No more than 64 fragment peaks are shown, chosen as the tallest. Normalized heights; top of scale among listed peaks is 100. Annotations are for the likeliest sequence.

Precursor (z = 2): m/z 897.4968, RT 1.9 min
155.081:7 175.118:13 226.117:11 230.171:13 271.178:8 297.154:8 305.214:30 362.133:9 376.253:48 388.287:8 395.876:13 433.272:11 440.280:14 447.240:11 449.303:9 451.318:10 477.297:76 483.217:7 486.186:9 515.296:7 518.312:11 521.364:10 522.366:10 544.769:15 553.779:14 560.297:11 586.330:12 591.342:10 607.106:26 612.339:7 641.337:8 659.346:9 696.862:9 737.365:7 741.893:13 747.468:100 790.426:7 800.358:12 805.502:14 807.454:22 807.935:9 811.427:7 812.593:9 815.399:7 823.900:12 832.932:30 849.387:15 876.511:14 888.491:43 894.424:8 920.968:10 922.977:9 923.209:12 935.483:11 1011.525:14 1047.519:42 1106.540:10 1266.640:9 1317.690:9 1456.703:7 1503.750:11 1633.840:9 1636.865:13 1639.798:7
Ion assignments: [(451.318, "y1 +K(tmtpro)"), (747.468, "y4 +PQA"), (876.511, "y5 +E"), (1317.690, "y9"), (659.346, "y9²⁺"), (376.253, "b1 +(tmtpro)-A"), (477.297, "b2 +T"), (790.426, "b5 +PES"), (1047.519, "b7 +QE"), (449.303, "a2"), (888.491, "precursor-H2O²⁺"), (297.154, "int PQA"), (483.217, "int QEPQ"), (305.214, "intact tag")]
Sequence: (tmtpro)-ATPESQEPQAK(tmtpro) [confident]
Modified residues: a TMTpro tag on the N-terminus and a TMTpro tag on K11
Molecular formula: C65[13C]14H130N16[15N]4O26
Theoretical neutral mass: 1792.9816 Da
Matched intensity: 42%
Protein: MARCKS-related protein (MARCKSL1, P49006)
Protein positions: 147-157
Precursor neutral mass: 1792.979 Da
Termini: one end was not made by the enzyme

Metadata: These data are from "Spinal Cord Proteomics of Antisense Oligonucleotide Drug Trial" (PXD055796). Organism of origin: Homo sapiens. The sample: run type: fraction series; material: spinal cord tissue; extract: high-pH reversed-phase peptide fraction; fraction: 56. Digestion enzyme: trypsin. These are HCD spectra acquired on Orbitrap Astral.